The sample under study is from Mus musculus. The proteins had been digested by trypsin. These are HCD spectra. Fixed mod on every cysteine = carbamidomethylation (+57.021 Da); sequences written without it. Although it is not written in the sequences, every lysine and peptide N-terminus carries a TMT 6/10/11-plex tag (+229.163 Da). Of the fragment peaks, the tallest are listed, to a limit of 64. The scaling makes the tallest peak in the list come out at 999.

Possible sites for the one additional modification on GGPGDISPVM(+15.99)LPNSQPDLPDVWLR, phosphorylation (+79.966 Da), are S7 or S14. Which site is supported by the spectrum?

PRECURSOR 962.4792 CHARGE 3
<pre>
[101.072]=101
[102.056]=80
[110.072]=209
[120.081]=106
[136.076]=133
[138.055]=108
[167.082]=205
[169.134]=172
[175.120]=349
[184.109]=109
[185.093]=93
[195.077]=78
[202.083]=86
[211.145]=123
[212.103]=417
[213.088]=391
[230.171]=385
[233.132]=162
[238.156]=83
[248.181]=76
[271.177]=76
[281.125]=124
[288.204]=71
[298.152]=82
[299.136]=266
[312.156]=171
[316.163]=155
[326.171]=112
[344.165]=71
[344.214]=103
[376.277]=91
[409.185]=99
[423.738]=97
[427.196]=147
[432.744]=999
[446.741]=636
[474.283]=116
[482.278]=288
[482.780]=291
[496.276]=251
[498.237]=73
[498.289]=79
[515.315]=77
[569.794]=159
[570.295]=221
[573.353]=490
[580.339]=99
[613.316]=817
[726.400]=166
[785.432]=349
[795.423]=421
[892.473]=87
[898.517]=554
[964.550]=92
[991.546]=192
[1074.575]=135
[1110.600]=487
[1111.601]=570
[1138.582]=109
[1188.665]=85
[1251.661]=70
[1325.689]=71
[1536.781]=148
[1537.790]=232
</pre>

Compatible with y11 at 1325.689 and y13 at 1536.781: S7. Not compatible: S14. With the modification at S7, the peptide reads GGPGDIS(+79.97)PVM(+15.99)LPNSQPDLPDVWLR.

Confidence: 99%
Fragment ions: {"Imm-Q": 101.072, "y1": 175.120, "int(GPG)": 212.103, "cleaved tag": 230.171, "y2-NH3": 271.177, "int(PNS-H2O)": 281.125, "y2": 288.204, "int(PNS)": 299.136, "int(PDV)": 312.156, "int(PDL)": 326.171, "int(PVM(+15.99))": 344.165, "b2": 344.214, "int(PNSQ)": 427.196, "y3": 474.283, "int(PDVW)": 498.237, "b4": 498.289, "y4": 573.353, "b5": 613.316, "b6": 726.400, "y6": 785.432, "b7-H3PO4": 795.423, "b8-H3PO4": 892.473, "y7": 898.517, "b9-H3PO4": 991.546, "y9": 1110.600, "y9 iso1": 1111.601, "b10-H3PO4": 1138.582, "b11-H3PO4": 1251.661, "y11": 1325.689, "y13": 1536.781, "y13 iso1": 1537.790}